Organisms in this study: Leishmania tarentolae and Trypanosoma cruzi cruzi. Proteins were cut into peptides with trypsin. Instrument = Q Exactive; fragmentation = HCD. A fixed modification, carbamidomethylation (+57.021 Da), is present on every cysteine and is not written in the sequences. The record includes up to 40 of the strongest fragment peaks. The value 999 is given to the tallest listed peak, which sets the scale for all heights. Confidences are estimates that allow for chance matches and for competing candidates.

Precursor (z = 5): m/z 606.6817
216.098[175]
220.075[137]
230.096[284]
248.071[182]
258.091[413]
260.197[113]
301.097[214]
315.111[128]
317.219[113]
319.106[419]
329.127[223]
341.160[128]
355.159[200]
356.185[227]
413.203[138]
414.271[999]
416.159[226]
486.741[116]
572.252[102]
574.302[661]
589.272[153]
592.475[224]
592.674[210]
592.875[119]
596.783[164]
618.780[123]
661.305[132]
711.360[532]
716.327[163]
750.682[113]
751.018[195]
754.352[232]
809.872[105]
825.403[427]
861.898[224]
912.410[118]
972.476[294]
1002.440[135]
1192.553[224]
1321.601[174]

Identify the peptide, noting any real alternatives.
1. APCSAVGHGGIYHSQSVEGYFNHCPGLK (99%)

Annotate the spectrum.
  414.271 y4
  574.302 y5
  711.360 y6
  825.403 y7
  319.106 int CSA
  258.091 int PC
  972.476 y8
  230.096 int PC-28
  754.352 y13^2
  356.185 y6^2
  416.159 b4
  1192.553 y10
  861.898 y15^2
  592.475 y27^5
  329.127 b3
  301.097 int CSA-18
  592.674 y27^5 M+1
  751.018 y20^3 M+1
  248.071 int CS
  216.098 int SQ
  1321.601 y11
  596.783 y10^2
  413.203 y7^2
  220.075 int CS-28
  661.305 y11^2
  315.111 int CPG
  592.875 y27^5 M+2
  486.741 y8^2
  750.682 y20^3
  317.219 y3
  260.197 y2
  809.872 y14-17^2
  572.252 int PCSAVG